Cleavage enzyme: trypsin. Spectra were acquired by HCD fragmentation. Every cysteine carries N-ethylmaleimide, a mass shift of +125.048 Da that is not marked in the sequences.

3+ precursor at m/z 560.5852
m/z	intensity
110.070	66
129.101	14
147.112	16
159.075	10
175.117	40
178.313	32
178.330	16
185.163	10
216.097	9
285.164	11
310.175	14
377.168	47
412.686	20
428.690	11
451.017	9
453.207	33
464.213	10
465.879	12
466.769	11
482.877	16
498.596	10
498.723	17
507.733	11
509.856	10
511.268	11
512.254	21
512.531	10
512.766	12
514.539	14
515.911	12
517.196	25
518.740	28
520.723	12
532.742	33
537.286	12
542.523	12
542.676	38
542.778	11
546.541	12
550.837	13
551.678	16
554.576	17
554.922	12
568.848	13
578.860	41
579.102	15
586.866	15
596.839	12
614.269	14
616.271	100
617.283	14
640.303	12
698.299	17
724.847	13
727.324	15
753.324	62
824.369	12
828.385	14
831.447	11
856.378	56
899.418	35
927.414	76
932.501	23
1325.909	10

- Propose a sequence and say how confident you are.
    AGRPEESEAHYYDR: 99%

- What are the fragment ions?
  110.070 (imm H), 175.117 (y1), 285.164 (b3), 377.168 (y5++), 412.686 (y6++), 428.690 (b8++), 453.207 (y3), 464.213 (b9++), 511.268 (b5), 520.723 (y8++), 532.742 (b10++), 554.576 (parent-H2O+++), 614.269 (b11++), 616.271 (y4), 640.303 (b6), 698.299 (y11++), 727.324 (b7), 753.324 (y5), 824.369 (y6), 828.385 (a8), 856.378 (b8), 899.418 (a9), 927.414 (b9)

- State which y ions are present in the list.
  y1, y3, y4, y5, y6, y8 and y11.

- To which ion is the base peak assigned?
  The peak at m/z 616.271 is the ion y4, which here means the last 4 residues (YYDR), charge 1+.

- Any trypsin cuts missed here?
  Missed sites: 0.